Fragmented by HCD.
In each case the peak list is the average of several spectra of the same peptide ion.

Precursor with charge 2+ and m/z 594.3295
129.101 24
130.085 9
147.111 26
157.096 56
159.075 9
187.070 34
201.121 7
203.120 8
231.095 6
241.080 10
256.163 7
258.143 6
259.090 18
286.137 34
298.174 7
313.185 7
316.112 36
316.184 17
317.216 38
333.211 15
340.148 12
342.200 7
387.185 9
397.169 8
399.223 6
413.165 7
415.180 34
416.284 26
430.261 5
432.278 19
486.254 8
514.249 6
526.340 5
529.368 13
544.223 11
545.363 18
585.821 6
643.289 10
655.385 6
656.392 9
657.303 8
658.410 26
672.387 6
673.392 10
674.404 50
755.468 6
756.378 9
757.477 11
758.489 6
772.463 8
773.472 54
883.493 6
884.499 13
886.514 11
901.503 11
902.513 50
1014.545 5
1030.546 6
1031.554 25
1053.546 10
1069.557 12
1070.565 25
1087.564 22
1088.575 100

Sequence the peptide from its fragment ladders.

Precursor m/z = 594.3295, charge = 2+, neutral mass = 1186.644 Da.

y series | from C-terminus | start H2O + H+ (19.018):
y1 147.111: +128.093 = K
y3 317.216: +170.105 = a gap, perhaps A + V, or G + L/I
y4 432.278: +115.062 = V(+15.99)
y5 545.363: +113.085 = L/I
y6 674.404: +129.041 = E
y7 773.472: +99.068 = V
y8 902.513: +129.041 = E
y9 1031.554: +129.041 = E
y10 1088.575: +57.021 = G
Whole peptide (MH+) minus the last y ion: 99.08 = V

b ladder as read from the N-terminus, with a proton (1.007) as the base:
b(n) 157.096: +156.089 = a gap, perhaps R, or G + V
b(n) 286.137: +129.041 = E
b(n) 415.180: +129.043 = E
b(n) 514.249: +99.069 = V
b(n) 643.289: +129.040 = E
b(n) 756.378: +113.089 = L/I

Sequence with mass gaps: VGEEVELV(+15.99)[170.105 Da]K. L is written for L/I.

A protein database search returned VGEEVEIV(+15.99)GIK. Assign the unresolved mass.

Gap 170.105 -> GI (170.106)
Whole peptide: calculated 1186.645 Da, measured 1186.644.

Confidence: firm, 99%
Fragment ions: 1088.575 y10, 157.096 b2, 773.472 y7, 674.404 y6, 902.513 y8, 317.216 y3, 316.112 internal GEE, 415.180 b4, 286.137 b3, 187.070 internal GE, 147.111 y1, 1031.554 y9, 1070.565 y10-H2O, 129.101 a2, 432.278 y4, 259.090 internal EE, 545.363 y5, 884.499 y8-H2O, 241.080 internal EE-H2O, 643.289 b6, 656.392 y6-H2O, 130.085 y1-NH3, 387.185 a4, 756.378 b7, 159.075 internal GE-CO, 397.169 b4-H2O, 486.254 a5, 342.200 internal VEI, 514.249 b5, 231.095 internal EE-CO, 258.143 a3, 755.468 y7-H2O